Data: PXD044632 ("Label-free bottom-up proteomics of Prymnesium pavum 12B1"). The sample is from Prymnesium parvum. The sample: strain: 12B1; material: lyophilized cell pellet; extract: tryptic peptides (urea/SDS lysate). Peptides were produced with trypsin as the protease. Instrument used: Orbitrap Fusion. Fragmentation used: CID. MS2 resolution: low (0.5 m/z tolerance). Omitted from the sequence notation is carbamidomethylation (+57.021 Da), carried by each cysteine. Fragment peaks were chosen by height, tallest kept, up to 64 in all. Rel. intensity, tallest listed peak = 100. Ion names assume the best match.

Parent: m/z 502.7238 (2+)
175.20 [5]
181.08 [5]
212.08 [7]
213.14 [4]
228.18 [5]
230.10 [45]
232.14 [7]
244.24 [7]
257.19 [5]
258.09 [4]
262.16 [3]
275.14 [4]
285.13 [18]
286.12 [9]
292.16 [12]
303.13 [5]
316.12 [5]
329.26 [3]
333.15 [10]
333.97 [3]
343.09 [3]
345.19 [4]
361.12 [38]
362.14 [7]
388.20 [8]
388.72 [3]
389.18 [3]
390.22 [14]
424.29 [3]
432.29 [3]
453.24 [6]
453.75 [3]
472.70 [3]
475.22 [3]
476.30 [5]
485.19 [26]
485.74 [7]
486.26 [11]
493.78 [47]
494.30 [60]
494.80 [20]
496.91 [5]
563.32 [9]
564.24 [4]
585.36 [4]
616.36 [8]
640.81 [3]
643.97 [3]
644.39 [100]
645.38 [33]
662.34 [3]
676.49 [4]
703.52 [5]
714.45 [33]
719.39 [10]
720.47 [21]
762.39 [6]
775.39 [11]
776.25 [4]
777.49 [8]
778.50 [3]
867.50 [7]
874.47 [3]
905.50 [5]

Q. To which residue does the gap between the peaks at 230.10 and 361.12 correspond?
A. The gap amounts to 131.02; the matching residue is methionine (M) at residue mass 131.04.

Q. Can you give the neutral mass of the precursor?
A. With 1.00728 as the proton mass, (m/z − 1.00728) × 2 = 1003.433 Da.

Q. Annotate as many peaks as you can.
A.
y6	644.39
p-H2O²⁺	493.78
b2	230.10
b3	361.12
y6+i	645.38
y7	775.39
a3	333.15
y7²⁺	388.20
b3+i	362.14
y2	232.14
b2-H2O	212.08
y1	175.20
y7+i	776.25
y3	345.19
b3-H2O	343.09
y4	432.29

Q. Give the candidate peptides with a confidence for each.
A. DNMPDSLGR
Reliability: confident